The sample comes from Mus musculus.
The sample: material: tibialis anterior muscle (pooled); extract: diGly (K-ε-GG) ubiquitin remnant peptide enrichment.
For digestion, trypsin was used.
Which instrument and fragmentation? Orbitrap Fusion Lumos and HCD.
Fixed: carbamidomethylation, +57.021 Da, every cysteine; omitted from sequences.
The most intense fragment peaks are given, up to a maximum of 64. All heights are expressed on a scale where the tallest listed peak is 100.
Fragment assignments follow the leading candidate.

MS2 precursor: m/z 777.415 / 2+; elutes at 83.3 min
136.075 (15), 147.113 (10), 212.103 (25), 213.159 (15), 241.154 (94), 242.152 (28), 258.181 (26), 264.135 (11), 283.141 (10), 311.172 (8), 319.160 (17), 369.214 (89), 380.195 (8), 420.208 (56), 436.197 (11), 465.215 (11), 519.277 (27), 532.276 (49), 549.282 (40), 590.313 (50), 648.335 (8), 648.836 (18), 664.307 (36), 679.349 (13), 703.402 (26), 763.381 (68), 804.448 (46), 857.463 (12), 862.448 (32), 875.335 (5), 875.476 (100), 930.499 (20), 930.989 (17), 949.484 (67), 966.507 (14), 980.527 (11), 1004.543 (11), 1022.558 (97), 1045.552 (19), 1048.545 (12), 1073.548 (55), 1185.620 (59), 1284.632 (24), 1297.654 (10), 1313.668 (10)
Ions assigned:
y1+ +K	147.113
y3+ +GD	319.160
y4+ +T	420.208
y5+ +V	519.277
y6+ +A	590.313
y7+ +I	703.402
y8+ +T	804.448
y9+ +A	875.476
y10+ +F	1022.558
y11+ +Y	1185.620
y12+ +Q	1313.668
b2+ +(+27.99)-VI	241.154
b3+ +Q	369.214
b4+ +Y	532.276
b5+ +F	679.349
y9-H2O+	857.463
y10-H2O+	1004.543
y12-H2O++	648.335
y12-NH3++	648.836
a2+	213.159
Imm-Y	136.075
Top candidate: (+27.99)-VIQYFATIAVTGDK
ID confidence: 90%
Molecular formula: C72H112N16O22
Calculated mass: 1552.8137 Da
Bond coverage: 11 of 13
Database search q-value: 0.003
Neutral mass: 1552.815 Da